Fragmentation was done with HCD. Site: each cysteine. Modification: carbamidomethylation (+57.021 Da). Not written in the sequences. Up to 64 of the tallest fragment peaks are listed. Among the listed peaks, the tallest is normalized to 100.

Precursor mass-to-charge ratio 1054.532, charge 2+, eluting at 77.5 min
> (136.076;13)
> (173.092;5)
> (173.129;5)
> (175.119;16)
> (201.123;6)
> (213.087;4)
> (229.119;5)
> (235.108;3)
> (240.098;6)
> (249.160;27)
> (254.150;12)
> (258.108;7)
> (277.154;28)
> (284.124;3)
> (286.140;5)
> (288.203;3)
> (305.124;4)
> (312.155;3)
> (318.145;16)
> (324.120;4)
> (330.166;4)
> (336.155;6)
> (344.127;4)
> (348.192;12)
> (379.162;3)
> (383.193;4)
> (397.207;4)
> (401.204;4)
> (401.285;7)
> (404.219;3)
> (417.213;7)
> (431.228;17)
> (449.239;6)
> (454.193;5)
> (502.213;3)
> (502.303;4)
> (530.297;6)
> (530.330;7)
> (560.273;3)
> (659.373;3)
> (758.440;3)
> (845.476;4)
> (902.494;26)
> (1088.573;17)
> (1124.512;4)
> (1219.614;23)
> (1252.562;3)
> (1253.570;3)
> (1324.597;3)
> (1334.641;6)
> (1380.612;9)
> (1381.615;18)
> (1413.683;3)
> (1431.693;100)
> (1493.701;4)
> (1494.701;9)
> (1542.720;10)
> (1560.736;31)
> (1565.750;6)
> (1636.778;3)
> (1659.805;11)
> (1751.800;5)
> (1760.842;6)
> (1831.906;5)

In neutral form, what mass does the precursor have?
The calculation (m/z − 1.00728) × 2 returns 2107.049 Da.

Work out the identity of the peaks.
immonium Y = 136.08, internal AT = 173.09, internal TV-CO = 173.13, y1 = 175.12, internal TV = 201.12, internal PD = 213.09, internal VE = 229.12, internal YA = 235.11, a2 = 249.16, b2 = 277.15, y2 = 288.20, internal TVE-H2O = 312.16, internal YAT-H2O = 318.15, internal TVE = 330.17, internal YAT = 336.16, internal PDM = 344.13, b3 = 348.19, internal ATVE = 401.20, y3 = 401.29, b4-H2O = 431.23, b4 = 449.24, b5-H2O = 530.30, y4 = 530.33, y5 = 659.37, y6 = 758.44, y7 = 845.48, y8 = 902.49, y9 = 1088.57, y10 = 1219.61, y11 = 1334.64, y12-H2O = 1413.68, y12 = 1431.69, y13-H2O = 1542.72, y13 = 1560.74, y14 = 1659.81, y15 = 1760.84

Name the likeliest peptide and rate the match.
1) LYATVEPDMWGSVEELLR (prob. 90%)

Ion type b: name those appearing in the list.
b2, b3 and b4.